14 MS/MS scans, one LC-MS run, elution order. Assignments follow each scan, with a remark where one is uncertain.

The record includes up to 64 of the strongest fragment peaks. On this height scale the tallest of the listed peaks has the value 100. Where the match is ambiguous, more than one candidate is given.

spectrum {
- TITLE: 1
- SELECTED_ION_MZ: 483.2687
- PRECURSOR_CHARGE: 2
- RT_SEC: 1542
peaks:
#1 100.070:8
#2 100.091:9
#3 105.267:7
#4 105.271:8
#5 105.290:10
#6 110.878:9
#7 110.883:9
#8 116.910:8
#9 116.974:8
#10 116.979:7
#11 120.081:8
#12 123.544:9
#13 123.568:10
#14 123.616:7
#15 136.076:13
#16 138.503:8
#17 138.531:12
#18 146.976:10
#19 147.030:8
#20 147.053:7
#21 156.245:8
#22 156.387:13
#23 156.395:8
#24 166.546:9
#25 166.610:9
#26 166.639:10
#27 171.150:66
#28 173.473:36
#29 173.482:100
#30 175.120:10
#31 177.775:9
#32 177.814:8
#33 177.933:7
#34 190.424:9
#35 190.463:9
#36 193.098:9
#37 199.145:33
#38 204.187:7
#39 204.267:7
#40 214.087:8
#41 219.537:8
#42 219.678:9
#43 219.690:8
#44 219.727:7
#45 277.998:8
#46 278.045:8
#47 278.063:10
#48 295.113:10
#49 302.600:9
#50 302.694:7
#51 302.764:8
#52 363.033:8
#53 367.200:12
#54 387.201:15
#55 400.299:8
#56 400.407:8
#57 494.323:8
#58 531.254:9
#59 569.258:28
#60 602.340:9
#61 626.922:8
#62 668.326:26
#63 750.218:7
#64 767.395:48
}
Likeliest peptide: VVVVSDYGK (0.95)
Bond coverage: 4 of 8 | Observed mass: 964.523 Da
Labelled peaks: 367.200 [y3] | 569.258 [y5] | 668.326 [y6] | 767.395 [y7] | 199.145 [b2] | 171.150 [a2] | 136.076 [imm. Y]

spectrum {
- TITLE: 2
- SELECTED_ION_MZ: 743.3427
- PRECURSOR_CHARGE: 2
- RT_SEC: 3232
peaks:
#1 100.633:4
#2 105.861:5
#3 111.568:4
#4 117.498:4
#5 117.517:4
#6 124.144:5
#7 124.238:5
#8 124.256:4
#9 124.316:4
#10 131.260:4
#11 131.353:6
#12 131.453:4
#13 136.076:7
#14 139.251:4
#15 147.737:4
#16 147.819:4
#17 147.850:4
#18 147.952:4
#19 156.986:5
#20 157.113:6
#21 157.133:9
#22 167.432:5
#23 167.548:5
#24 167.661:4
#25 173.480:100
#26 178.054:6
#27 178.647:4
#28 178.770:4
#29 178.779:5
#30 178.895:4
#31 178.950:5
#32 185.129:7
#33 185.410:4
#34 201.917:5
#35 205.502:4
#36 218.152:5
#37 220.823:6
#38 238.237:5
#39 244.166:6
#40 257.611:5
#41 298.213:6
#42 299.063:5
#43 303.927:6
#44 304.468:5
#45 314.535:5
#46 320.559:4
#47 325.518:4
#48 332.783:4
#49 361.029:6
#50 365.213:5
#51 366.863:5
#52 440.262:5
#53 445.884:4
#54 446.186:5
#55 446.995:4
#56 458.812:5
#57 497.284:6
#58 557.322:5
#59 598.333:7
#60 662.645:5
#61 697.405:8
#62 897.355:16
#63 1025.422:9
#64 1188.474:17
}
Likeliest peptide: LAIYQDC(+57.02)NDAFR (0.90)
Bond coverage: 4 of 11 | Observed mass: 1484.671 Da
Labelled peaks: 897.355 [y7] | 1025.422 [y8] | 1188.474 [y9] | 185.129 [b2] | 298.213 [b3] | 157.133 [a2] | 136.076 [imm. Y]

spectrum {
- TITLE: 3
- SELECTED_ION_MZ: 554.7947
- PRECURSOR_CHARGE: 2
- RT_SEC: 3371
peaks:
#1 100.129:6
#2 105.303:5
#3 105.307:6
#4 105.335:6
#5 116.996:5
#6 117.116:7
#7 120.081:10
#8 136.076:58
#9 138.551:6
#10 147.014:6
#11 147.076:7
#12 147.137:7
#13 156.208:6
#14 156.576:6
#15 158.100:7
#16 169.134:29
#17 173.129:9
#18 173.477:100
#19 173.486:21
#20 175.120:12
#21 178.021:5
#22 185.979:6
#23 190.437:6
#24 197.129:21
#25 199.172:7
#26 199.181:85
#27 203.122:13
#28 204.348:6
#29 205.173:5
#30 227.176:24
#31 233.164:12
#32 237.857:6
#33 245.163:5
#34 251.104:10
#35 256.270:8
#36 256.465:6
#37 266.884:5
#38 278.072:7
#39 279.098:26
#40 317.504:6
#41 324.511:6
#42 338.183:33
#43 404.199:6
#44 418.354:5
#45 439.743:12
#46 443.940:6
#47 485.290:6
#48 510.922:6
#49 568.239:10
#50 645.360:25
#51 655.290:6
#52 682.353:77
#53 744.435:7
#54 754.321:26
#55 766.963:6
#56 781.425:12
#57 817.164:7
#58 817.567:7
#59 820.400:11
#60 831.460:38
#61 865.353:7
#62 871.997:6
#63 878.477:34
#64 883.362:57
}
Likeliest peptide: MVPVSSVFSR (0.90)
Bond coverage: 4 of 9 | Observed mass: 1107.575 Da
Labelled peaks: 175.120 [y1] | 682.353 [y6] | 781.425 [y7] | 878.477 [y8] | 439.743 [y8²⁺] | 203.122 [a2] | 120.081 [imm. F]

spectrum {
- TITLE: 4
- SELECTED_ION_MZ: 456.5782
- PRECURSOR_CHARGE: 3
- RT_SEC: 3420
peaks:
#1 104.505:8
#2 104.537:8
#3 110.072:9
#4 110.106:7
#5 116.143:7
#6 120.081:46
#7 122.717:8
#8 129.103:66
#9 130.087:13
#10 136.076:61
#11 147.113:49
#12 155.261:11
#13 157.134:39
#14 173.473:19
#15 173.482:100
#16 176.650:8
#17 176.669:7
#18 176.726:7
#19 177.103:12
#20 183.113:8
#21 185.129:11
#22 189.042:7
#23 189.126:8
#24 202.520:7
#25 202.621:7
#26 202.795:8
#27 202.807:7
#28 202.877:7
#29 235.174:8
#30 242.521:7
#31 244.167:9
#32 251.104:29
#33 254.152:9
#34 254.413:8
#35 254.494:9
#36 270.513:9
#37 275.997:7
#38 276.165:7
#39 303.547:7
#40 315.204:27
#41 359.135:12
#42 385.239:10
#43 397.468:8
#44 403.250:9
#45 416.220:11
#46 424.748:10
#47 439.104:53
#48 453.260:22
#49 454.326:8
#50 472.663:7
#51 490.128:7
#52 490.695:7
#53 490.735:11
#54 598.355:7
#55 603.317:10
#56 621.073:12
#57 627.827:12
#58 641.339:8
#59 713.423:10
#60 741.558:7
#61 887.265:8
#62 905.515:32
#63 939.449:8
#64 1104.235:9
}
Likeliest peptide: LADYGPDKYVVK (0.90)
Bond coverage: 5 of 11 | Observed mass: 1366.713 Da
Labelled peaks: 147.113 [y1] | 424.748 [y7²⁺] | 905.515 [y8] | 453.260 [y8²⁺] | 627.827 [y11²⁺] | 185.129 [b2] | 129.103 [y1-H2O] | 130.087 [y1-NH3] | 157.134 [a2] | 603.317 [internal PDKYV] | 136.076 [imm. Y]

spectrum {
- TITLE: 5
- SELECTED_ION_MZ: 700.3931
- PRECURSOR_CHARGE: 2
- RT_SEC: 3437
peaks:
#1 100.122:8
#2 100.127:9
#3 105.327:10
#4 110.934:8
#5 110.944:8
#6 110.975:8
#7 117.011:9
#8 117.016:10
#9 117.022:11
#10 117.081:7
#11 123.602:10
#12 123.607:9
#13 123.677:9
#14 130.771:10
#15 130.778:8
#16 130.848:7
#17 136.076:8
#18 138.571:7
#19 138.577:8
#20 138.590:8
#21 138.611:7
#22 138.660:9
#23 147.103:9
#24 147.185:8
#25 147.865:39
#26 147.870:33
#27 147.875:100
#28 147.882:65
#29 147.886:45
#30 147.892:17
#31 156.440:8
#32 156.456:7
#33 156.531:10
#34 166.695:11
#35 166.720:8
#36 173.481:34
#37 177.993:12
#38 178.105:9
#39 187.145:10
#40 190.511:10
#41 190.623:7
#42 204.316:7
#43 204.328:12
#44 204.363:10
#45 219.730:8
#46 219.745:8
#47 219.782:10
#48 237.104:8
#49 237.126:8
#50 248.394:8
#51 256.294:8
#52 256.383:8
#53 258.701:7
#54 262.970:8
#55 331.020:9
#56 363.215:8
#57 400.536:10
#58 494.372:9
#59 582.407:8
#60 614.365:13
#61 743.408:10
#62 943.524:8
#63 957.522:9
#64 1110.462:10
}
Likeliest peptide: TLLETVEPAAVTR (0.90)
Bond coverage: 3 of 12 | Observed mass: 1398.772 Da
Labelled peaks: 614.365 [y6] | 743.408 [y7] | 943.524 [y9] | 187.145 [a2]

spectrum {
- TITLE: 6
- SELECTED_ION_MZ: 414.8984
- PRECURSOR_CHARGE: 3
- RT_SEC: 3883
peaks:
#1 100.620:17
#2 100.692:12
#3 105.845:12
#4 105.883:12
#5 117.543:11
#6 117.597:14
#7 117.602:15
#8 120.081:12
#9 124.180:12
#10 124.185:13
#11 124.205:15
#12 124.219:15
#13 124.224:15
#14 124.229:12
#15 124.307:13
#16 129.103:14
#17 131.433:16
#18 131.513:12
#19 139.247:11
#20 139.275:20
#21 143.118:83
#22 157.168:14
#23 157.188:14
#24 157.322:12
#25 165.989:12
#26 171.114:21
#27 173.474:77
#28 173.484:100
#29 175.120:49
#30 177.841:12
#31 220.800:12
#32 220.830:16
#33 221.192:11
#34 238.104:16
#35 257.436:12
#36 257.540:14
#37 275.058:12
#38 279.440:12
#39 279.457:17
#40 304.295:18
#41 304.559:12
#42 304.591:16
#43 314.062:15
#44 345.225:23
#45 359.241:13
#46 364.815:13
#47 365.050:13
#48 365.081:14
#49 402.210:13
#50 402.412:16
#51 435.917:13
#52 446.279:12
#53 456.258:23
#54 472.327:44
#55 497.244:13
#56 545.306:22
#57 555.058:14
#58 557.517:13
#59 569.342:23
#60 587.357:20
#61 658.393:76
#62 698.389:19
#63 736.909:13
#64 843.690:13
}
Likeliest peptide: IREGLEAEGLR (0.90)
Bond coverage: 5 of 10 | Observed mass: 1241.673 Da
Labelled peaks: 175.120 [y1] | 345.225 [y3] | 545.306 [y5] | 456.258 [b4] | 569.342 [b5] | 698.389 [b6]

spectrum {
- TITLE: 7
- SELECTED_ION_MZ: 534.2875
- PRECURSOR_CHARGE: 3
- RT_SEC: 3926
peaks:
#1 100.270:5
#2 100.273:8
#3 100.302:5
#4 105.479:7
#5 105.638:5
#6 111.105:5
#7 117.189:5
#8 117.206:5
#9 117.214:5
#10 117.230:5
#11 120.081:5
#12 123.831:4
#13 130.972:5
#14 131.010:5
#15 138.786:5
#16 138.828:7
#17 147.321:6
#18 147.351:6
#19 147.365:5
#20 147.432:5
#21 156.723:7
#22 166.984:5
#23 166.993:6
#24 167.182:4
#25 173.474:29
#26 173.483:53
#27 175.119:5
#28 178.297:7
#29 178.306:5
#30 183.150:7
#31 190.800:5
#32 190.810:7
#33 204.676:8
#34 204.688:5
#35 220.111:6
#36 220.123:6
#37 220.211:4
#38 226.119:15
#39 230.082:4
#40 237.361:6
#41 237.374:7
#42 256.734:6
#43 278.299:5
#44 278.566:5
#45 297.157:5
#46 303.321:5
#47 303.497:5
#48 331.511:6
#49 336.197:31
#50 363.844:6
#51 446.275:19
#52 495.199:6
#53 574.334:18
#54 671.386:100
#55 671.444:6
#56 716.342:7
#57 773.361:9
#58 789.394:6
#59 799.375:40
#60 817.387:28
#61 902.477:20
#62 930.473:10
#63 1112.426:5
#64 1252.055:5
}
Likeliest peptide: FRDPEATIPQAVTR (0.90)
Bond coverage: 6 of 13 | Observed mass: 1599.841 Da
Labelled peaks: 175.119 [y1] | 446.275 [y4] | 574.334 [y5] | 671.386 [y6] | 336.197 [y6²⁺] | 716.342 [b6] | 817.387 [b7] | 930.473 [b8] | 799.375 [b7-H2O] | 789.394 [a7] | 902.477 [a8] | 297.157 [internal PQA] | 120.081 [imm. F]

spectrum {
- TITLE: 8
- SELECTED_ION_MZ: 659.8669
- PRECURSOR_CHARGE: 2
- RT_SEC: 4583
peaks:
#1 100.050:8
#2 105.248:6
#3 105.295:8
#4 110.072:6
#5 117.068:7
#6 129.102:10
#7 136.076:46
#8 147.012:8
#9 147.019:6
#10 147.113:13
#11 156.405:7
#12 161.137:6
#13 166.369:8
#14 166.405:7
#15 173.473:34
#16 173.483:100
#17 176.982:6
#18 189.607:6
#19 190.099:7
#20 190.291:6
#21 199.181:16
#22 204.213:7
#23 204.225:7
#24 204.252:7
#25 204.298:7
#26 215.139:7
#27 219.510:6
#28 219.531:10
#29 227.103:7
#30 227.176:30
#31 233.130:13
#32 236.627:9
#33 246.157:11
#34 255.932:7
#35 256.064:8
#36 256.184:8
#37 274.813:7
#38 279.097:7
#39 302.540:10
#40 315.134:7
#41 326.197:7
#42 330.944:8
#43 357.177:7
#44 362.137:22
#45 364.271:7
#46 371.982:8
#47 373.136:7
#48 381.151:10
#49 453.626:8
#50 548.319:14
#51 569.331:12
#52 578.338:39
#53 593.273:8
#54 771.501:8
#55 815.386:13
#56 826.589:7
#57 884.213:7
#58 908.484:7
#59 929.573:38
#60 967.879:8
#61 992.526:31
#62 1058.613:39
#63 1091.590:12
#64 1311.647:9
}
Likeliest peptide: YPEGTILEGVIK (0.90)
Bond coverage: 5 of 11 | Observed mass: 1317.719 Da
Labelled peaks: 147.113 [y1] | 771.501 [y7] | 929.573 [y9] | 1058.613 [y10] | 578.338 [y11²⁺] | 129.102 [y1-H2O] | 569.331 [y11-H2O²⁺] | 233.130 [a2] | 136.076 [imm. Y]

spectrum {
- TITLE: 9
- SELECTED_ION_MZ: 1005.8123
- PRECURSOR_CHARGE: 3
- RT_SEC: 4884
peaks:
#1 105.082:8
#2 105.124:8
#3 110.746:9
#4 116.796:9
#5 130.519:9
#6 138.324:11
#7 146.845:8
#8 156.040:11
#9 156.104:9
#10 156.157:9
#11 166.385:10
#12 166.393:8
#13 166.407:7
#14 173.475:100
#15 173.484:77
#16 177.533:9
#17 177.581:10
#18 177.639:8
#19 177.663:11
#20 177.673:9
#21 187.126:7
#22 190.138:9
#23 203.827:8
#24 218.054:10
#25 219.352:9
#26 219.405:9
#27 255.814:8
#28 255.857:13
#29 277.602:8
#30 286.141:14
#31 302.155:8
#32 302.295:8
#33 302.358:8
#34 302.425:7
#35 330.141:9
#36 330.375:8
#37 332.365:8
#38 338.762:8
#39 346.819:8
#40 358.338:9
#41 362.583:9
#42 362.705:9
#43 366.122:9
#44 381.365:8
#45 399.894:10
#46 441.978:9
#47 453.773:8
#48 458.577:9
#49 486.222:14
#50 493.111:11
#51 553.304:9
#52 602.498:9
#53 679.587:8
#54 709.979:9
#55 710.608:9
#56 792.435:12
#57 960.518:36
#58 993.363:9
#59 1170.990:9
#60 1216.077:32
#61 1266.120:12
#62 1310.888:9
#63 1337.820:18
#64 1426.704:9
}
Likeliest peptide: DVAAEVGGSGGGRPDMAQAGGTNPAGIDAAFAK (0.60)
Observed mass: 3014.415 Da
Labelled peaks: 792.435 [y8] | 960.518 [y10] | 1216.077 [y27²⁺] | 286.141 [b3] | 486.222 [b5]

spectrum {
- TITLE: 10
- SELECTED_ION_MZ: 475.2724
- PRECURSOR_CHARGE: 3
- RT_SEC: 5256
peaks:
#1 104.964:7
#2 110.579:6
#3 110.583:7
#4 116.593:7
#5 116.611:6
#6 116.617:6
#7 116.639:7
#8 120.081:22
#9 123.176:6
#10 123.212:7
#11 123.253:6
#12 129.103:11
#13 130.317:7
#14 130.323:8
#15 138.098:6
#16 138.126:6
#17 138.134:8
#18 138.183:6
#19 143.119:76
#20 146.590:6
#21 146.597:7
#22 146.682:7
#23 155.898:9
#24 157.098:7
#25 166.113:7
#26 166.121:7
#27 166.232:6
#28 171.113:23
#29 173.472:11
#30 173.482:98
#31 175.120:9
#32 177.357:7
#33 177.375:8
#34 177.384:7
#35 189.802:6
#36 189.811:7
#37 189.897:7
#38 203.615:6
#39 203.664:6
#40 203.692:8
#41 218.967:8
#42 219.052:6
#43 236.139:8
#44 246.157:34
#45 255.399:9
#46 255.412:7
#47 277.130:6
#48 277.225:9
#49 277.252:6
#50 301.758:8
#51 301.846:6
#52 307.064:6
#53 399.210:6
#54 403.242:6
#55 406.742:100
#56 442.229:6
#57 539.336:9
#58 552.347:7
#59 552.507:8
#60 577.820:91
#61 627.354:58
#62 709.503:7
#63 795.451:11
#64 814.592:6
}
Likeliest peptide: GIVGVADPLRAEAR (0.90)
Bond coverage: 5 of 13 | Observed mass: 1422.795 Da
Labelled peaks: 175.120 [y1] | 246.157 [y2] | 406.742 [y7²⁺] | 577.820 [y11²⁺] | 627.354 [y12²⁺] | 171.113 [b2] | 795.451 [y7-NH3] | 143.119 [a2] | 129.103 [internal VG-CO] | 157.098 [internal VG]

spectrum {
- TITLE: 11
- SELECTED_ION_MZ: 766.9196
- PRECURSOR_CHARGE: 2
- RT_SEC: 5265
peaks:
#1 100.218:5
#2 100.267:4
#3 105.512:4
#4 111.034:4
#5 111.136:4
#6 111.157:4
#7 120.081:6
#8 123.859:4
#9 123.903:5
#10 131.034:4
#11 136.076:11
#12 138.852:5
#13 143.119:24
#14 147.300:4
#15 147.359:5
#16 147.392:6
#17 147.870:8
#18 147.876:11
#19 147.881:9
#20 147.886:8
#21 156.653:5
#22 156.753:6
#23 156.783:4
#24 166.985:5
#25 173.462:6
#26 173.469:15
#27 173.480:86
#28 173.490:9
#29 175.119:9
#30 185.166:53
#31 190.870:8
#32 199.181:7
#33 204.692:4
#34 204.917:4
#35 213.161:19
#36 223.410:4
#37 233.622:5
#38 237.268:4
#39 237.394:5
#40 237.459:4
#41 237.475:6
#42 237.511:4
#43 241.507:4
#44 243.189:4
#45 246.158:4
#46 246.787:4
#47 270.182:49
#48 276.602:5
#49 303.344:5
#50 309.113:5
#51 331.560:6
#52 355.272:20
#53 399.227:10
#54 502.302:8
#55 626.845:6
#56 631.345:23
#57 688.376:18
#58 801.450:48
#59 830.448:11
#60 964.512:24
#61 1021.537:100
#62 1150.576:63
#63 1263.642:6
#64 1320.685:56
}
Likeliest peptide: IVGLEGYGIEVVER (0.99)
Bond coverage: 9 of 13 | Observed mass: 1531.825 Da
Labelled peaks: 175.119 [y1] | 502.302 [y4] | 631.345 [y5] | 801.450 [y7] | 964.512 [y8] | 1021.537 [y9] | 1150.576 [y10] | 1320.685 [y12] | 213.161 [b2] | 270.182 [b3] | 185.166 [a2] | 399.227 [internal VGLE] | 136.076 [imm. Y]

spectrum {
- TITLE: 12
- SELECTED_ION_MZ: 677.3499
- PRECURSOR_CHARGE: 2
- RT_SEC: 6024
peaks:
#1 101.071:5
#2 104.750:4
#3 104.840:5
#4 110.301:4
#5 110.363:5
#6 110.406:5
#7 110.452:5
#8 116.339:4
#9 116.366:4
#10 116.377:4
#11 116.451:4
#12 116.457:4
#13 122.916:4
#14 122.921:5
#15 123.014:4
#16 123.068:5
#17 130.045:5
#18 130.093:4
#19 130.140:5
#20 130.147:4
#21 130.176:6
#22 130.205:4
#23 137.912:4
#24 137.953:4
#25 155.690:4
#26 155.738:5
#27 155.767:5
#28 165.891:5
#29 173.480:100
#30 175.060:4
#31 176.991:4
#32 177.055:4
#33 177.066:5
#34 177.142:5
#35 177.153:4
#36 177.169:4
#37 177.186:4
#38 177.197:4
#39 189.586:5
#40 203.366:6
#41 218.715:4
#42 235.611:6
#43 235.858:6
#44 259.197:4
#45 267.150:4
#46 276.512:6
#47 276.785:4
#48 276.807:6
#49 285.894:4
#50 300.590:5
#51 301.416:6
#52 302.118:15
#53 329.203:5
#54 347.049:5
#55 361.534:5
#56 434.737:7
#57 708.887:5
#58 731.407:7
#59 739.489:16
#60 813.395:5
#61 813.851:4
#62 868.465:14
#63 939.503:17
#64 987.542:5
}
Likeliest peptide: (+42.01)-MQLAHNLLSER (0.90)
Bond coverage: 4 of 10 | Observed mass: 1352.685 Da
Labelled peaks: 731.407 [y6] | 868.465 [y7] | 434.737 [y7²⁺] | 939.503 [y8] | 302.118 [b2] | 101.071 [imm. Q]

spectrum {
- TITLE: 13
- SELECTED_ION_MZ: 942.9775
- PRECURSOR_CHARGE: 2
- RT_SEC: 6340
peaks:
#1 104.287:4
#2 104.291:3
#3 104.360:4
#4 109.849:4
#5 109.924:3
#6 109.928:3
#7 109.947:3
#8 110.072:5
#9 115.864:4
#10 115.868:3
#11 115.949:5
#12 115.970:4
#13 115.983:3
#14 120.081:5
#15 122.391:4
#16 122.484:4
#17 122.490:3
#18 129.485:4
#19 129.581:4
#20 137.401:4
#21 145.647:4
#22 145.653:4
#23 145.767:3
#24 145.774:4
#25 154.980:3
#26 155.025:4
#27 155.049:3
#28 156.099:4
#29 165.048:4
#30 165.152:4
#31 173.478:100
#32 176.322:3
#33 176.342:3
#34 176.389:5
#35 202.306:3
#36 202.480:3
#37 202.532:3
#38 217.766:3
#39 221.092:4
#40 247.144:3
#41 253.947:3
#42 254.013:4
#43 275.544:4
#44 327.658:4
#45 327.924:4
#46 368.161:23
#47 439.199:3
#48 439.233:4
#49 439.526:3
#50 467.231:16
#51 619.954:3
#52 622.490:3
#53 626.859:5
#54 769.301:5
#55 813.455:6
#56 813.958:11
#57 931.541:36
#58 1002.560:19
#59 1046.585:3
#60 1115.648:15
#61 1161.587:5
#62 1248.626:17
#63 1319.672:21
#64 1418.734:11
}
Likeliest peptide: GYFVVASDDPQFASLLR (0.90)
Bond coverage: 7 of 16 | Observed mass: 1883.940 Da
Labelled peaks: 931.541 [y8] | 1161.587 [y10] | 1248.626 [y11] | 1319.672 [y12] | 1418.734 [y13] | 221.092 [b2] | 368.161 [b3] | 467.231 [b4] | 439.233 [a4] | 120.081 [imm. F]

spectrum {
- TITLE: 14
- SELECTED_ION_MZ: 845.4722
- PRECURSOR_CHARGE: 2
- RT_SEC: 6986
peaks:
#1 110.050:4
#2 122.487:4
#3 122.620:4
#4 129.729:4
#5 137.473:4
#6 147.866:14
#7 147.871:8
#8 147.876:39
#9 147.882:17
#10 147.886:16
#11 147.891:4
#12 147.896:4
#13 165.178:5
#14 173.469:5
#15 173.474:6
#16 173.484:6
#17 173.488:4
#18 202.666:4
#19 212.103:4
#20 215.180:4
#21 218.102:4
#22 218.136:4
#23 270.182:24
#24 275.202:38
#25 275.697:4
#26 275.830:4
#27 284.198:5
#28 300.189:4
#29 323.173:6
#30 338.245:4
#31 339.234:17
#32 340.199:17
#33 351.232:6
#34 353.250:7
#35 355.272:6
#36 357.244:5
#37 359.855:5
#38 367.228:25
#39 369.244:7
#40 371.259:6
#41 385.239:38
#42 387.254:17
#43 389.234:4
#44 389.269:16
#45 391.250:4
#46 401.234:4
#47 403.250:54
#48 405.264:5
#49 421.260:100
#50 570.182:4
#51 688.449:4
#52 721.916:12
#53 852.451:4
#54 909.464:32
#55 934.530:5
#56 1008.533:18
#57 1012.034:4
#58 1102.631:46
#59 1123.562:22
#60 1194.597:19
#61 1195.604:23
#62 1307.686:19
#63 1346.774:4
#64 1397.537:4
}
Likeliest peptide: VGLILADVGQAMFLSR (0.90)
Bond coverage: 6 of 15 | Observed mass: 1688.930 Da
Labelled peaks: 909.464 [y8] | 1008.533 [y9] | 1123.562 [y10] | 1194.597 [y11] | 1307.686 [y12] | 270.182 [b3] | 1195.604 [y11 isotope]

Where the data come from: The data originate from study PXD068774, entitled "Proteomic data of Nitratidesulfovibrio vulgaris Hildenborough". Taxonomy: Nitratidesulfovibrio vulgaris str. Hildenborough. Experimental condition: strain: Hildenborough DSM 644; material: whole cell pellet; treatment: no sulfamethoxazole; dose: 0 µM; medium: hydrogen, acetate, sulfate; time: day 31, late stationary phase; extract: tryptic digest of crude extract. The peptides result from digestion with trypsin. The mass spectrometer used was Orbitrap Fusion, with HCD as the fragmentation method.